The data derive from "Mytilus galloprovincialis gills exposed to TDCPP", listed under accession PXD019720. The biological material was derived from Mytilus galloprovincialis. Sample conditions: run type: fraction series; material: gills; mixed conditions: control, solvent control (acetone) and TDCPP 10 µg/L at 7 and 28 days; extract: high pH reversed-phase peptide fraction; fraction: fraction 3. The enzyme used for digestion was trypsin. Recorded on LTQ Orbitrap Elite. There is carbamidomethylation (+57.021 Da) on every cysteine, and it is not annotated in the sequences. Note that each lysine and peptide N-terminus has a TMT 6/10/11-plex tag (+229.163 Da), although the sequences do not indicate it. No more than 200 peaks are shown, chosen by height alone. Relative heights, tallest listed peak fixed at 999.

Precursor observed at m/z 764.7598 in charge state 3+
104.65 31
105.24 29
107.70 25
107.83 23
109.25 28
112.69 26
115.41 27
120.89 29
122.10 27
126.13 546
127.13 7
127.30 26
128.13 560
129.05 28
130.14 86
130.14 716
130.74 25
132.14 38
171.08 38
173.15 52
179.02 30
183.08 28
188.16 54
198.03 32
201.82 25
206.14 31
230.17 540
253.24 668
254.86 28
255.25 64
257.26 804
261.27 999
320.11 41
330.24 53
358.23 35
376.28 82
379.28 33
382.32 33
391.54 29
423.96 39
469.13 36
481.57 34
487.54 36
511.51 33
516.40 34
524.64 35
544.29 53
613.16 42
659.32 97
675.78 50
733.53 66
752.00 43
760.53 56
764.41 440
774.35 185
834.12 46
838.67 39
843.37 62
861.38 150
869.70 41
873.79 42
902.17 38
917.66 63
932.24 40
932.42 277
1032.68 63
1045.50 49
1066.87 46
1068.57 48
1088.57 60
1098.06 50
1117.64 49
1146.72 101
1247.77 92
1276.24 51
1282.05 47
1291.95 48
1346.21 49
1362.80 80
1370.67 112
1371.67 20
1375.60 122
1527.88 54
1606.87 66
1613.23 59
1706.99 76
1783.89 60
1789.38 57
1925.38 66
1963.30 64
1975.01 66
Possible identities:
1. QADDDSALTNDALKK - firm
Mods: only the fixed ones; Monoisotopic mass: 2291.2577 Da; Error: -0.1 ppm; Backbone bonds with an ion: 12 of 14; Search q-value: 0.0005
Fragment ions: 126.13 is reporter ion | 127.13 is reporter ion | 128.13 is reporter ion | 130.14 is reporter ion | 130.14 is reporter ion | 230.17 is whole tag | 330.24 is a1 | 358.23 is b1 | 376.28 is y1 | 544.29 is b3 | 659.32 is b4 | 733.53 is y2 | 774.35 is b5 | 843.37 is b6-H2O | 861.38 is b6 | 917.66 is y4 | 932.42 is b7 | 1032.68 is y5 | 1045.50 is b8 | 1146.72 is y6 | 1247.77 is y7 | 1375.60 is b11